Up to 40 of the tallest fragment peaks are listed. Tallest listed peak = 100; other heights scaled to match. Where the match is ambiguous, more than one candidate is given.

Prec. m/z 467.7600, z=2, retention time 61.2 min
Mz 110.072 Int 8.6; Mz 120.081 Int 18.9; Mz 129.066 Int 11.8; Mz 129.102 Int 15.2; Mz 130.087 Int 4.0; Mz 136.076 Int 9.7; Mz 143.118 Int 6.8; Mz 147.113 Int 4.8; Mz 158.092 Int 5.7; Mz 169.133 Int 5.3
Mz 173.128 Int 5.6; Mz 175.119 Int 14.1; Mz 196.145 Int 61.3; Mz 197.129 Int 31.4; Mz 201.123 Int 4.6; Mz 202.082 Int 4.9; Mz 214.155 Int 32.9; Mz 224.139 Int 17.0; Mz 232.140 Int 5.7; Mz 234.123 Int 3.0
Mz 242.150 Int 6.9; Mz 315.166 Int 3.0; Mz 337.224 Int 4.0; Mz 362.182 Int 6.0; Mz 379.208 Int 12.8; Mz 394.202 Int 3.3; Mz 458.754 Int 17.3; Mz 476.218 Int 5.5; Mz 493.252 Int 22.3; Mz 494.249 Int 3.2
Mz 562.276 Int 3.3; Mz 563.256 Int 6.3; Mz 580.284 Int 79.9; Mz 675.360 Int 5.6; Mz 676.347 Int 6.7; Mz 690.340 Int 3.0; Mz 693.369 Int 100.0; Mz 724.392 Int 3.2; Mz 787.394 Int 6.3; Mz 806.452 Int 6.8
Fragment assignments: y1 (175.119) | y2 (232.140) | y3 (379.208) | y4 (493.252) | y5 (580.284) | y6 (693.369) | y7 (806.452) | b2 (242.150) | y1-NH3 (158.092) | y3-NH3 (362.182) | y5-H2O (562.276) | y5-NH3 (563.256) | y6-H2O (675.360) | y6-NH3 (676.347) | b2-H2O (224.139) | b3-H2O (337.224) | a2 (214.155) | p-H2O²⁺ (458.754) | int LS-CO (173.128) | int LS (201.123) | int SN (202.082) | int LSN (315.166) | immonium F (120.081)
Suggested sequence: QILSNFGR (confidence 0.99)
PTMs: none; Calculated monoisotopic mass: 933.5032 Da; Precursor mass error: +2.4 ppm; Bond coverage: 7 of 7; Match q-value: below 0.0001; Observed mass: 933.505 Da; Residues the ladder does not order: none

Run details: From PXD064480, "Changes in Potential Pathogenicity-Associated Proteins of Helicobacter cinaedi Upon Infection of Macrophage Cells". The origin of the sample is Helicobacter cinaedi CCUG 18818 = ATCC BAA-847. The sample: strain: ATCC BAA-847. Digestion enzyme: trypsin. Tandem mass spectra were obtained on Q Exactive HF.